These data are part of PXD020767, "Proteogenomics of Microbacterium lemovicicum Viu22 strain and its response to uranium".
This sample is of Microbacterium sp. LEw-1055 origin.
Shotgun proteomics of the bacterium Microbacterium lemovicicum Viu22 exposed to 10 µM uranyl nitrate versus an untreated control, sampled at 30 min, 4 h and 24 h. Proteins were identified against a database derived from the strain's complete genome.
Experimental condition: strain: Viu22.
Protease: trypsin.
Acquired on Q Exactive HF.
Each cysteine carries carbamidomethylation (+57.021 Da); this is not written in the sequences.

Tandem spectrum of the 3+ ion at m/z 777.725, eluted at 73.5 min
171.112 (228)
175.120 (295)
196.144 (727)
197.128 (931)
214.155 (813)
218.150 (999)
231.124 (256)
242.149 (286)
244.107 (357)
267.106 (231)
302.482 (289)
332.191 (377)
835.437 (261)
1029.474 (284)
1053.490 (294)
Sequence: QLGITEKHEIESMGIDAFNAK (very likely)
Modified residues: none
Theoretical neutral mass: 2330.1576 Da
Share of listed intensity explained: 53%
Measured neutral mass: 2330.153 Da
Order not shown by the fragments: Q1-L2, G3-E11, S12-M13, G14-F18, A20-K21
Marked peaks: 218.150 y2 | 214.155 a2 | 332.191 y3 | 1053.490 y10 | 242.149 b2 | 835.437 y8 | 267.106 internal HE | 171.112 internal LG